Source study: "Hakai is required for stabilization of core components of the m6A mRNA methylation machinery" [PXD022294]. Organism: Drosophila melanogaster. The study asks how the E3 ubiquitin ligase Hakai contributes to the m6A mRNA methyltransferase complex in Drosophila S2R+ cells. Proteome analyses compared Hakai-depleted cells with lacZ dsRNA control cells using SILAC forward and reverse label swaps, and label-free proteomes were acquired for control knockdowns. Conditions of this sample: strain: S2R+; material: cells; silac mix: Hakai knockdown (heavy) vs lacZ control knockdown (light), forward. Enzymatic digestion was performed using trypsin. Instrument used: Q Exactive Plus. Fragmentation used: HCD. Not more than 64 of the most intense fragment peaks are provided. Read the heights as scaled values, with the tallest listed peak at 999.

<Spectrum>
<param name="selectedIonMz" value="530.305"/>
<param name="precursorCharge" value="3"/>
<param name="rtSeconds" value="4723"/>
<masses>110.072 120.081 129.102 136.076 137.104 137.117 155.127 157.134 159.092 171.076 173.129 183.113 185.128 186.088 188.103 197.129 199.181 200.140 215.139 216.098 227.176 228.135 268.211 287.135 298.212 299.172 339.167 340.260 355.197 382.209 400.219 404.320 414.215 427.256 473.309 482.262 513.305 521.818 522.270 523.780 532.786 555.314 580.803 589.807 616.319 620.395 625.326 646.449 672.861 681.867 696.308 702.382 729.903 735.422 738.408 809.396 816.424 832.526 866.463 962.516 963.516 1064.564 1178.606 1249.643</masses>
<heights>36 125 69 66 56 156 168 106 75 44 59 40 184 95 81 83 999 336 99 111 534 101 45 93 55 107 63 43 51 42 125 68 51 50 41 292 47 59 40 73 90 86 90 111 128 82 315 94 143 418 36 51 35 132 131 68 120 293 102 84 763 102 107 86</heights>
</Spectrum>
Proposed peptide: ILIANTPMDTDK[Label:13C(6)15N(2)]IK[Label:13C(6)15N(2)] - almost certain
Mods: a heavy SILAC label on K12 and a heavy SILAC label on K14; Matched intensity: 72%; Backbone bonds with an ion: 12 of 13; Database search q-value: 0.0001; Source protein: T-complex protein 1 subunit beta (CCT2, Q9W392); Protein positions: 237-250; Taxon: Drosophila melanogaster; Observed mass: 1587.893 Da; Stretches of unproven order: T10-D11
Assigned peaks:
137.12	y(1)-H2O
155.13	y(1)
157.13	IA-CO internal
185.13	IA internal
186.09	AN internal
188.10	NT-CO internal
199.18	a(2)
216.10	NT internal
227.18	b(2)
268.21	y(2)
287.14	ANT internal
298.21	LIA internal
299.17	IAN internal
340.26	b(3)
400.22	IANT internal
404.32	y(3)
482.26	y(8)++
523.78	y(9)-H2O++
532.79	y(9)++
580.80	y(10)-H2O++
589.81	y(10)++
616.32	y(11)-H2O++
620.40	y(5)
625.33	y(11)++
672.86	y(12)-H2O++
681.87	y(12)++
696.31	PMDTDK[Label:13C(6)15N(2)] internal
729.90	y(13)-NH3++
735.42	y(6)
738.41	y(13)++
866.46	y(7)
963.52	y(8)
1064.56	y(9)
1178.61	y(10)
1249.64	y(11)